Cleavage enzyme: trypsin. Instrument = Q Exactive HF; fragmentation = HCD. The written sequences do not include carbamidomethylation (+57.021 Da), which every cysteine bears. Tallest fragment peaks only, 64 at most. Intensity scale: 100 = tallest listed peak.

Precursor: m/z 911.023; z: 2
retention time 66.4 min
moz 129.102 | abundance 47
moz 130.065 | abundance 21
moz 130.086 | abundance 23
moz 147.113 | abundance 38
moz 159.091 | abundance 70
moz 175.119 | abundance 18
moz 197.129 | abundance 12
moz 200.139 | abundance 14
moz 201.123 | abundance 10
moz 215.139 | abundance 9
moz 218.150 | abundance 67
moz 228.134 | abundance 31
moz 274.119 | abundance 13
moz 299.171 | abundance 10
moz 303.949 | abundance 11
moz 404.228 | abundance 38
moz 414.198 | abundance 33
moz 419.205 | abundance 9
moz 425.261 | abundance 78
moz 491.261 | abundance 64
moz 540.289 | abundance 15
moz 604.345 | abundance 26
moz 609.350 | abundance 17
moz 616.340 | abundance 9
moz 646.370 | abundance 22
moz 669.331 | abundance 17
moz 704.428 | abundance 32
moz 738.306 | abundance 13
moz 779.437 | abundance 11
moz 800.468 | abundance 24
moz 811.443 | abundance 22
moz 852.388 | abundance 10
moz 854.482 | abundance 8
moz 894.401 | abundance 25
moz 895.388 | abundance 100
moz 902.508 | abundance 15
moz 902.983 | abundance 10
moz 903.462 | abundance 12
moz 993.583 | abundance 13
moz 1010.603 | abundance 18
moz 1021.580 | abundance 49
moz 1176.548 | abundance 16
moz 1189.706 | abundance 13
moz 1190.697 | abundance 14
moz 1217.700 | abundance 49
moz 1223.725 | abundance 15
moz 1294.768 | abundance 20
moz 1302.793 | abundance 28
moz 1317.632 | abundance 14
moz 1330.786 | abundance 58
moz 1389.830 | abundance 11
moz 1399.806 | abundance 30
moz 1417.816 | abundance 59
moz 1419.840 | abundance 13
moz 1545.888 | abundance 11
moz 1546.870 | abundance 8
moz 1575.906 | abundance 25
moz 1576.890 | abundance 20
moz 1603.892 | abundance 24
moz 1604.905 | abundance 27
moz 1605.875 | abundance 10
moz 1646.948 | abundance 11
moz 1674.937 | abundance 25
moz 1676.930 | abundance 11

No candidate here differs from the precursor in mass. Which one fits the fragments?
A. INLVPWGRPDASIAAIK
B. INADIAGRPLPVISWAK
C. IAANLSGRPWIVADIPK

Choice B (INADIAGRPLPVISWAK).

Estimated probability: 99%
Interpreted peaks: 147.11 = y1, 218.15 = y2, 404.23 = y3, 491.26 = y4, 604.35 = y5, 800.47 = y7, 1010.60 = y9, 1223.73 = y11, 1294.77 = y12, 704.43 = y13 2+, 854.48 = y16 2+, 228.13 = b2, 299.17 = b3, 414.20 = b4, 811.44 = b8, 1021.58 = b10, 1217.70 = b12, 609.35 = b12 2+, 1330.79 = b13, 1417.82 = b14, 1603.89 = b15, 1674.94 = b16, 129.10 = y1-H2O, 130.09 = y1-NH3, 201.12 = y2-NH3, 993.58 = y9-NH3, 1389.83 = y13-H2O, 1575.91 = y15-H2O, 1576.89 = y15-NH3, 1399.81 = b14-H2O, 200.14 = a2, 1189.71 = a12, 1302.79 = a13, 1646.95 = a16, 902.51 = precursor-NH3 2+, 197.13 = int(PV), 274.12 = int(SW), 159.09 = imm. W, 1604.91 = b15 iso1